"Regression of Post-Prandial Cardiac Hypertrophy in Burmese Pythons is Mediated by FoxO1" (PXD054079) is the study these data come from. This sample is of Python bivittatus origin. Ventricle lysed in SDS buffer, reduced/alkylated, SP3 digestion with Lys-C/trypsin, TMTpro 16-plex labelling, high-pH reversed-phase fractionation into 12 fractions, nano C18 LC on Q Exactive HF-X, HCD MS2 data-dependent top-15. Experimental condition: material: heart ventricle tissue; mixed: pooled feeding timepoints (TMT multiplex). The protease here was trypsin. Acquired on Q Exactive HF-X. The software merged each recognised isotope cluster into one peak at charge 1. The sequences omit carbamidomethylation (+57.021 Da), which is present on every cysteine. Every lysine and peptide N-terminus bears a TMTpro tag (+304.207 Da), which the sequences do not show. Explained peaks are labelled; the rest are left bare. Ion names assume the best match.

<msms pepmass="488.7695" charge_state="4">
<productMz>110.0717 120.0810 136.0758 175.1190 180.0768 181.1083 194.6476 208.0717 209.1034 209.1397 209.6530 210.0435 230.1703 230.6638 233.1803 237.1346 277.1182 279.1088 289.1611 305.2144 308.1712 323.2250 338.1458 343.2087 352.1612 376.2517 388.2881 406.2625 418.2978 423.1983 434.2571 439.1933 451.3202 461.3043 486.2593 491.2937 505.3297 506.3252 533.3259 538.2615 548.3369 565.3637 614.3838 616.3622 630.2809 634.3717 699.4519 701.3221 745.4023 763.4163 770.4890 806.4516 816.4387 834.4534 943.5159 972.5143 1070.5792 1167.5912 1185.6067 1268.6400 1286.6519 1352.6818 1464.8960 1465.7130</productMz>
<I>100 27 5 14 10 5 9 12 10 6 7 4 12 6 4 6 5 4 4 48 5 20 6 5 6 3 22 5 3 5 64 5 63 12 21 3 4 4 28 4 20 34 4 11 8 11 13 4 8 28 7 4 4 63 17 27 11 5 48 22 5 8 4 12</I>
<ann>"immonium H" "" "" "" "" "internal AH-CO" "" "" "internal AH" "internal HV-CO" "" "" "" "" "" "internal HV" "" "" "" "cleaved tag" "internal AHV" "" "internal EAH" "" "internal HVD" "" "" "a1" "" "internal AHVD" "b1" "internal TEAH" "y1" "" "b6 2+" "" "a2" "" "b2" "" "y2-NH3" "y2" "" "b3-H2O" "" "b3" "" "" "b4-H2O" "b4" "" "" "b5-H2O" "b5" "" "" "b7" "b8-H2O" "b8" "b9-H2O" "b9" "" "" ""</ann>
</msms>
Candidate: EVTEAHVDTTNK [99%]
Modifications: only the fixed ones | Molecular formula: C71[13C]14H140N18[15N]4O29 | Calculated monoisotopic mass: 1951.0508 Da | Bond coverage: 11 of 11 | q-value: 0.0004 | Organism: Python bivittatus | Precursor neutral mass: 1951.049 Da | Order not fixed by the main ion series: none